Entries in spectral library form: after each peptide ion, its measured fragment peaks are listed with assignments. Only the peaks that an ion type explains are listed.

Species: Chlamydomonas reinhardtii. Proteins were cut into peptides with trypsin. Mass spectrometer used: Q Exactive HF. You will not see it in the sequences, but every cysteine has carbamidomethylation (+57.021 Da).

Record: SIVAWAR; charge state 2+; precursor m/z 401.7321
159.092; 3 (immonium W)
173.129; 26 (a2)
175.119; 6 (y1)
201.123; 8 (b2)
229.130; 3 (y2-NH3)
246.157; 2 (y2)
258.123; 3 (int. AW)
300.193; 1 (b3)
357.191; 2 (int. VAW)
415.209; 5 (y3-NH3)
432.235; 13 (y3)
503.272; 39 (y4)
602.340; 100 (y5)
Probability: 0.99

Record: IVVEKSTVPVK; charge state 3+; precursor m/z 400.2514
129.103; 53 (y1-H2O)
130.087; 17 (y1-NH3)
147.113; 27 (y1)
185.165; 71 (a2)
213.159; 16 (b2)
343.235; 100 (y3)
416.251; 11 (int. KSTV)
435.260; 22 (y8-H2O++)
630.381; 67 (y6)
758.474; 37 (y7)
887.508; 31 (y8)
Probability: 0.99

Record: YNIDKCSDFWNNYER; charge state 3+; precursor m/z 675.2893
120.081; 6 (immonium F)
136.076; 17 (immonium Y)
159.092; 13 (immonium W)
175.119; 6 (y1)
244.131; 3 (int. DK)
261.087; 3 (b2-NH3)
278.113; 14 (b2)
304.161; 3 (y2)
467.228; 13 (y3)
491.194; 3 (int. DKCS)
564.240; 3 (y4-NH3)
581.267; 35 (y4)
616.306; 3 (b5-H2O)
678.282; 24 (y5-NH3)
695.310; 100 (y5)
864.361; 13 (b7-NH3)
881.391; 81 (b7)
996.409; 28 (b8)
1028.460; 30 (y7)
1143.483; 27 (b9)
1230.521; 27 (y9)
1390.540; 41 (y10)
Probability: 0.99

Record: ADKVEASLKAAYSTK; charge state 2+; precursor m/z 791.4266
129.102; 13 (y1-H2O)
136.076; 2 (immonium Y)
187.072; 2 (b2)
244.129; 3 (int. DK)
248.161; 2 (y2)
297.155; 5 (b3-H2O)
315.168; 3 (b3)
335.194; 5 (y3)
396.225; 11 (b4-H2O)
414.234; 18 (b4)
498.255; 4 (y4)
614.317; 7 (b6)
622.324; 7 (y6-H2O)
640.331; 20 (y6)
698.396; 10 (y13++)
768.422; 16 (y7)
968.533; 14 (y9)
1039.580; 40 (y10)
1168.609; 100 (y11)
Probability: 0.99